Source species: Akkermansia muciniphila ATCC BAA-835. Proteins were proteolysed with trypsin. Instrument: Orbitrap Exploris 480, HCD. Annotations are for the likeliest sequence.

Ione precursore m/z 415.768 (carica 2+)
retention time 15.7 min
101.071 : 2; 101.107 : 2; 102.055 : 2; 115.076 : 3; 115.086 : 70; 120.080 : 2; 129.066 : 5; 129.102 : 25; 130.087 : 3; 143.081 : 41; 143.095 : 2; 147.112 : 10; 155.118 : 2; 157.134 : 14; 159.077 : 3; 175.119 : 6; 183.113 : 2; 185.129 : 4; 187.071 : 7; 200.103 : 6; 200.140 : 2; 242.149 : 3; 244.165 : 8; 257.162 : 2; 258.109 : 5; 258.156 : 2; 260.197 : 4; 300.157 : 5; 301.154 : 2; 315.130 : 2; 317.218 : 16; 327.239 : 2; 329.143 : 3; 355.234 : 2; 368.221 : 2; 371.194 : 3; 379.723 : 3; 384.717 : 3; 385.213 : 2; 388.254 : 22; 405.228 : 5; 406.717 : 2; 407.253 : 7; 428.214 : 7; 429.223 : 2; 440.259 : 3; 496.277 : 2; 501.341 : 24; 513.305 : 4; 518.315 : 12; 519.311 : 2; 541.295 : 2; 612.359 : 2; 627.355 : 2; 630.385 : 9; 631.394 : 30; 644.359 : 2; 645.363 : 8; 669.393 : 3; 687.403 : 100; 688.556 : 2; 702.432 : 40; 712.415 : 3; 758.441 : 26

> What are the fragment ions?
101.11 a1 | 175.12 y1 | 183.11 b2-NH3 | 200.14 b2 | 257.16 y2-NH3 | 405.23 y3 | 407.25 precursor-NH3²⁺ | 518.32 y4 | 631.39 y5 | 702.43 y6

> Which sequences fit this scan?
KALLMVR [high, 99%]
Likely interfering peptide: AAGEIAGLK/2 at m/z 415.24, with 143.08 b2 | 147.11 y1 | 200.10 b3 | 260.20 y2 | 317.22 y3 | 329.14 b4 | 388.25 y4 | 501.34 y5 | 630.39 y6 | 687.40 y7 | 758.44 y8